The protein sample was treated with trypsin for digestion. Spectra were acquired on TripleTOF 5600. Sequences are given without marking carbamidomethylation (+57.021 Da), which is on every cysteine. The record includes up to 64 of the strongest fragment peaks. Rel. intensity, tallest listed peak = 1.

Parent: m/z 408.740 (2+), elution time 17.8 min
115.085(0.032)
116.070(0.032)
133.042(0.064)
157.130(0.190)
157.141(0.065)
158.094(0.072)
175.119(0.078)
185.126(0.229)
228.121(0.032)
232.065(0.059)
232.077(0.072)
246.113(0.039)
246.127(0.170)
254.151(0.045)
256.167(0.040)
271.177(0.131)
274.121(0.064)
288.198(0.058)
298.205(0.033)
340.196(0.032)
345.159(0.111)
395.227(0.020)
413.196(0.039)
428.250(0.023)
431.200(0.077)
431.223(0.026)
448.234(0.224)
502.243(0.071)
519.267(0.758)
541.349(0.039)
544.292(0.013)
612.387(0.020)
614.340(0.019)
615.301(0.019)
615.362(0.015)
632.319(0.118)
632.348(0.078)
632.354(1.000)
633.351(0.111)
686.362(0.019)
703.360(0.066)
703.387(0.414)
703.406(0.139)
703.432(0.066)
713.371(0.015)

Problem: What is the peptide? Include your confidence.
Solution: LAIACLR
Match probability: 99%

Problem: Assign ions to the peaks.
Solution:
- 632.35: y5
- 519.27: y4
- 703.39: y6
- 185.13: b2
- 448.23: y3
- 157.13: a2
- 246.13: internal CL-CO
- 271.18: y2-NH3
- 345.16: internal IAC
- 633.35: y5 M+1
- 175.12: y1
- 431.20: y3-NH3
- 232.08: internal AC
- 158.09: y1-NH3
- 502.24: y4-NH3
- 133.04: immonium C(cam)
- 274.12: internal CL
- 288.20: y2
- 256.17: internal AIA
- 298.21: b3
- 615.30: y5-NH3
- 686.36: y6-NH3

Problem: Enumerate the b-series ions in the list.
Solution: b2 and b3.